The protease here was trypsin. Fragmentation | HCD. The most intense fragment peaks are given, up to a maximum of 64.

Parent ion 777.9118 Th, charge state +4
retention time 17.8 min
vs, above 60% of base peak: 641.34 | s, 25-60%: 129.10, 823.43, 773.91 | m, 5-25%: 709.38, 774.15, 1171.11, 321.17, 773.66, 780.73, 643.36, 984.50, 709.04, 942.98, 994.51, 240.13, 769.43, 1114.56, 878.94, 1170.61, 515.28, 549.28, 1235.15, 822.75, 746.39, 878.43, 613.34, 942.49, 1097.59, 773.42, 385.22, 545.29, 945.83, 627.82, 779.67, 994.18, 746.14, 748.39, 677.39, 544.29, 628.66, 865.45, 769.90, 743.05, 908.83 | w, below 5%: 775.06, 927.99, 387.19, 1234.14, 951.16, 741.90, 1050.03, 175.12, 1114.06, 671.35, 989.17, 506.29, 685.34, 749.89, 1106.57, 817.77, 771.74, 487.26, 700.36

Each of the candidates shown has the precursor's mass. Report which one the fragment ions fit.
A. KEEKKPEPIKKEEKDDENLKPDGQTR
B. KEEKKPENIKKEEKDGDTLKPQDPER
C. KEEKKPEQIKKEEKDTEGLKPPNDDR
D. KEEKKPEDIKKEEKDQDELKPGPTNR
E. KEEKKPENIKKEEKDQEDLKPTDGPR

Best fit: D

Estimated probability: 99%
Fragment assignments: y1 at 175.12 | y4 at 487.26 | y5 at 544.29 | y6 at 641.34 | y6 2+ at 321.17 | y7 at 769.43 | y7 2+ at 385.22 | y9 2+ at 506.29 | y11 2+ at 627.82 | y12 2+ at 685.34 | y15 2+ at 878.43 | y16 2+ at 942.49 | y16 3+ at 628.66 | y17 3+ at 671.35 | y18 3+ at 709.04 | y21 3+ at 822.75 | y22 3+ at 865.45 | y24 3+ at 951.16 | y25 3+ at 994.18 | b3 at 387.19 | b4 at 515.28 | b8 at 984.50 | b9 at 1097.59 | b10 2+ at 613.34 | b11 2+ at 677.39 | b12 2+ at 741.90 | b15 2+ at 927.99 | b18 2+ at 1114.06 | b18 3+ at 743.05 | b19 2+ at 1170.61 | b19 3+ at 780.73 | b20 3+ at 823.43 | y9-NH3 at 994.51 | b2-H2O at 240.13 | precursor-H2O 4+ at 773.42 | precursor-NH3 4+ at 773.66 | y18 3+ M+1 at 709.38 | precursor-NH3 4+ M+1 at 773.91 | precursor-NH3 4+ M+2 at 774.15 | y15 2+ M+1 at 878.94 | b18 2+ M+1 at 1114.56 | b19 2+ M+1 at 1171.11